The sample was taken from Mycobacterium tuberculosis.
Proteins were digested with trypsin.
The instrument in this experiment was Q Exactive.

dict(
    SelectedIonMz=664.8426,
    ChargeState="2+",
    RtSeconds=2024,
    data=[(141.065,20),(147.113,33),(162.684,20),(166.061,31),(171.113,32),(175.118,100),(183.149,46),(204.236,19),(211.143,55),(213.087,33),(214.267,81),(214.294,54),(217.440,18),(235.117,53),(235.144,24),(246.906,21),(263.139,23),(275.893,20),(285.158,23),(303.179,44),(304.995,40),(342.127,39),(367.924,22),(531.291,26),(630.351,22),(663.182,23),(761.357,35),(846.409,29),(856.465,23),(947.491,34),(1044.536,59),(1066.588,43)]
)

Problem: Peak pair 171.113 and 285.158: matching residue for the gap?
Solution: The spacing of 114.045 matches asparagine (N), whose residue mass is 114.043.

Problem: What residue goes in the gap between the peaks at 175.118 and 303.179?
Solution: The residue mass of glutamine (Q) is 128.059, which matches the gap of 128.061.

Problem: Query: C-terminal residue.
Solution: The residue is arginine (R).

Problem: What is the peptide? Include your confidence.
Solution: IGNPTTDVVEQR (confidence 0.99)

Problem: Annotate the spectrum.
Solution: 171.113 -> b2 | 175.118 -> y1 | 285.158 -> b3 | 303.179 -> y2 | 531.291 -> y4 | 630.351 -> y5 | 947.491 -> y8 | 1044.536 -> y9